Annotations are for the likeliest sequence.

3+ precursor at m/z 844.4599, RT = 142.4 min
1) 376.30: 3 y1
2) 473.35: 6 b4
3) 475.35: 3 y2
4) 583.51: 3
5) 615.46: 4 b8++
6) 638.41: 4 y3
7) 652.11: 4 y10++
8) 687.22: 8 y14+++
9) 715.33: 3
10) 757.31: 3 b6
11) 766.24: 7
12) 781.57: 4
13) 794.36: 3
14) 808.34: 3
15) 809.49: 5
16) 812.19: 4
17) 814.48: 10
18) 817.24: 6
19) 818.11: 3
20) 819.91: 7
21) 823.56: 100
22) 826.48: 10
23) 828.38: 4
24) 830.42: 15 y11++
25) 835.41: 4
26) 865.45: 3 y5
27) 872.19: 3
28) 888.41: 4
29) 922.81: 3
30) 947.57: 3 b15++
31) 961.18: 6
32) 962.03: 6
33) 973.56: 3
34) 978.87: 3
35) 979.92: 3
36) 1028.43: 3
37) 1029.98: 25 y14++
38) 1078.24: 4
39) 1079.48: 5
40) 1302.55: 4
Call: (ac)-M(ox)LAVHFDK(tmt)PGGPENLYVK(tmt) 0.99
PTMs: acetylation on the N-terminus, oxidation on M1, a TMT 6/10/11-plex tag on K8 and a TMT 6/10/11-plex tag on K18 | Mass error: -3.2 ppm | Explained intensity: 27% | Protein: Quinone oxidoreductase PIG3 (TP53I3, Q53FA7) | Protein positions: 1-18

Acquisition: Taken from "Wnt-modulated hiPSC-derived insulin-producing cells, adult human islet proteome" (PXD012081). Sample: Homo sapiens. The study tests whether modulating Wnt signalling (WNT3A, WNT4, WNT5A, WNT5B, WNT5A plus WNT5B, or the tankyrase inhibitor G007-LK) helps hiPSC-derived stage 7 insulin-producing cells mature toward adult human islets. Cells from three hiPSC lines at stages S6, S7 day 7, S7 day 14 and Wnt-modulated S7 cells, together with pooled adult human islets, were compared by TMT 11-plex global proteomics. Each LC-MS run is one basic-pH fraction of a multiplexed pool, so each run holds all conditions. Conditions of this sample: run type: fraction series; material: hiPSC-derived pancreatic endocrine cells and adult pancreatic islets (mixed in TMT pool); extract: basic pH reversed-phase peptide fraction. The proteins underwent trypsin digestion. Instrument: Orbitrap Fusion, CID. Fragment masses are of low resolution, good to about 0.5 m/z.